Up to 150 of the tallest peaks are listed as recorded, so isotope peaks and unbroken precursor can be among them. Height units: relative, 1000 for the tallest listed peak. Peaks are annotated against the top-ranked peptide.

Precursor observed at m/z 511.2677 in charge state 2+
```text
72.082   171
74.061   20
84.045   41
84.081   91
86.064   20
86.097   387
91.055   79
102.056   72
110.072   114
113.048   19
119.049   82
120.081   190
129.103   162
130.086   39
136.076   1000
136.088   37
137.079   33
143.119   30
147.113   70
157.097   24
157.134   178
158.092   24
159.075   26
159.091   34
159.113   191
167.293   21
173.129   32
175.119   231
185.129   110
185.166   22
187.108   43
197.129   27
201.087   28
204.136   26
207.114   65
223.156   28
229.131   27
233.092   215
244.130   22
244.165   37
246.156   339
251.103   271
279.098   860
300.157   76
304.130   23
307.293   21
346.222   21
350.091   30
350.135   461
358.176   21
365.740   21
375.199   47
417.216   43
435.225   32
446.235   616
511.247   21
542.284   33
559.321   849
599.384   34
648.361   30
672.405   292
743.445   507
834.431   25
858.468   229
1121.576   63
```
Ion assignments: y1 +R = 175.119, y2 +A = 246.156, y3 +E = 375.199, y4 +A = 446.235, y5 +L = 559.321, y6 +L = 672.405, y7 +A = 743.445, y8 +D = 858.468, b2 +YD = 279.098, b3 +A = 350.135, y1-NH3 = 158.092, y2-NH3 = 229.131, y3-NH3 = 358.176, a2 = 251.103, internal-AL-CO = 157.134, internal-AL = 185.129, internal-AE = 201.087, internal-DAL = 300.157, Imm-E-H2O = 84.045, Imm-L/I = 86.097, Imm-E = 102.056, Imm-Y = 136.076, Imm-Y 13C = 137.079
Putative IDs:
  YDALLAEAR	0.99
Modified residues: none
Intensity explained: 74%
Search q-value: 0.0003
Protein: CRAL-TRIO domain-containing protein (BJF96_g6730, A0A2J8EJE1)
Residues: 39-47
Organism: Verticillium dahliae
Neutral mass: 1020.521 Da
Residues the ladder does not order: none

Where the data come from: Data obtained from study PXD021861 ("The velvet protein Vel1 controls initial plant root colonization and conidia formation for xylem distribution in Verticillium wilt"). Material from Verticillium dahliae JR2 was analysed. Experimental condition: strain: JR2; material: mycelium; medium: potato dextrose medium; time: 72 h growth; extract: GFP-Trap affinity pull-down. Proteins were cut into peptides with trypsin. Acquired on Q Exactive HF. Note that fragments of known charge are reported as if singly charged.